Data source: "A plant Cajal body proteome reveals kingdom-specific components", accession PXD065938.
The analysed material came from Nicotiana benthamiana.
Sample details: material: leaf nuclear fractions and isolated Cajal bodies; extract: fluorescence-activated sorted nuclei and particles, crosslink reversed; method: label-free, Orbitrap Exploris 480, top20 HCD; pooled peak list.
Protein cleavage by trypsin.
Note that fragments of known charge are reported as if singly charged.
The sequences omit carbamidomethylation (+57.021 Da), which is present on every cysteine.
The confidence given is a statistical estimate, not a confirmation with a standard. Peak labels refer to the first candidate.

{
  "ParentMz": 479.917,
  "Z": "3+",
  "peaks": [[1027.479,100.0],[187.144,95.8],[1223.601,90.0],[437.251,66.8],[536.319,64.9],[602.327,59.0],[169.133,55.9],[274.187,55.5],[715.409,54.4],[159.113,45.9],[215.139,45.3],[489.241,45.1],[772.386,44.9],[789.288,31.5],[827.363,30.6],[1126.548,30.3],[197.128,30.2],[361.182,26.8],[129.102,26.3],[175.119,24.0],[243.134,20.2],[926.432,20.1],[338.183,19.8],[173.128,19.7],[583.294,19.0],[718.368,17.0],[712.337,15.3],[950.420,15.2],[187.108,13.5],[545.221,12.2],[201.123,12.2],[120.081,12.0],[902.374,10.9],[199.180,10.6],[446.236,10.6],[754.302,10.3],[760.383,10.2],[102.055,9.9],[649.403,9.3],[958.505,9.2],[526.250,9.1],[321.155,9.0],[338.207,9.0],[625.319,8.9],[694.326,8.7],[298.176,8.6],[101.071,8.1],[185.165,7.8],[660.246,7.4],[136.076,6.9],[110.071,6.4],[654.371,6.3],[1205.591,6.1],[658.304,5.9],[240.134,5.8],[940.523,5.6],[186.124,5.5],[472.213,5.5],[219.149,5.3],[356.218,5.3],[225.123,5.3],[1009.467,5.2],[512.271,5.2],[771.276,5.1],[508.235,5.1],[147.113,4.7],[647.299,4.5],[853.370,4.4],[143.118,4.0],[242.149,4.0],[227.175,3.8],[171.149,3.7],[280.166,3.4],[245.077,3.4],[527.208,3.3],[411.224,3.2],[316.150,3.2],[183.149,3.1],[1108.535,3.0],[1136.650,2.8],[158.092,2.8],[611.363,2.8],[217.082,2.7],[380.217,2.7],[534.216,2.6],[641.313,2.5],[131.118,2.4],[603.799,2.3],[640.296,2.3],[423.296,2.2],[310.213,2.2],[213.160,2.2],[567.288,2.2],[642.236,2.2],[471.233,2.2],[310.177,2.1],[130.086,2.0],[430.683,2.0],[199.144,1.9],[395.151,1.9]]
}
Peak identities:
- 175.119: y1 +R
- 274.187: y2 +V
- 446.236: y4 +GD
- 583.294: y5 +H
- 712.337: y6 +E
- 827.363: y7 +D
- 926.432: y8 +V
- 1027.479: y9 +T
- 1126.548: y10 +V
- 1223.601: y11 +P
- 215.139: b2 +TL
- 158.092: y1-NH3
- 694.326: y6-H2O
- 1009.467: y9-H2O
- 1108.535: y10-H2O
- 1205.591: y11-H2O
- 197.128: b2-H2O
- 187.144: a2
- 280.166: int(PVT-H2O)
- 298.176: int(PVT)
- 310.213: int(LPV)
- 316.150: int(TVD)
- 512.271: int(PVTVD)
- 641.313: int(PVTVDE)
- 102.055: imm(E)
- 110.071: imm(H)
Ranked matches:
  TLPVTVDEHGDVR	secure, 99%
PTMs: none | Calculated mass: 1436.7260 Da | Residues whose order the peaks leave open: T1-L2, G10-D11